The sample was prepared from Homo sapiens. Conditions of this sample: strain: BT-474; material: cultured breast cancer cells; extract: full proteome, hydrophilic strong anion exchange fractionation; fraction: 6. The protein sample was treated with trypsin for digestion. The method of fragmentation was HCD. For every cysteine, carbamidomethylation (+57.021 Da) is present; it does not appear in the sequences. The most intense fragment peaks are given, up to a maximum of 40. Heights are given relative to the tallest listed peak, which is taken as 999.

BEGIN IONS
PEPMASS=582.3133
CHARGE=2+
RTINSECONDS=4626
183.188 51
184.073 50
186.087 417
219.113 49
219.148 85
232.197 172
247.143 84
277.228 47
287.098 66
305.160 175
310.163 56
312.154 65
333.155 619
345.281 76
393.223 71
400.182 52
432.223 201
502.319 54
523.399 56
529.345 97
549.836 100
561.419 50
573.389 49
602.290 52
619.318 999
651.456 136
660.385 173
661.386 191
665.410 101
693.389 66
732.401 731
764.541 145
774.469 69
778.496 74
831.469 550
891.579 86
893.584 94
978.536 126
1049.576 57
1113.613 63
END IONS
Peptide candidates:
1. [Carbamyl]-AAFVLPEFAR, 0.99
Modifications: carbamylation on the N-terminus | Formula: C55H82N14O14 | Theoretical neutral mass: 1162.6135 Da | Protein match: Spermidine synthase (SRM, P19623) | Position in protein: 286-295 | Species: Homo sapiens | Neutral mass: 1162.612 Da | Order taken from the database: P6-E7, F8-R10
Explained peaks: y(5) = 619.32 | y(6) = 732.40 | b(3) = 333.16 | y(7) = 831.47 | b(2) = 186.09 | b(4) = 432.22 | a(3) = 305.16 | y(8) = 978.54 | int. FV-CO = 219.15 | int. FV = 247.14 | y(3) = 393.22 | y(9) = 1049.58 | y(5) 2+ = 310.16 | y(5)-NH3 = 602.29 | int. AF = 219.11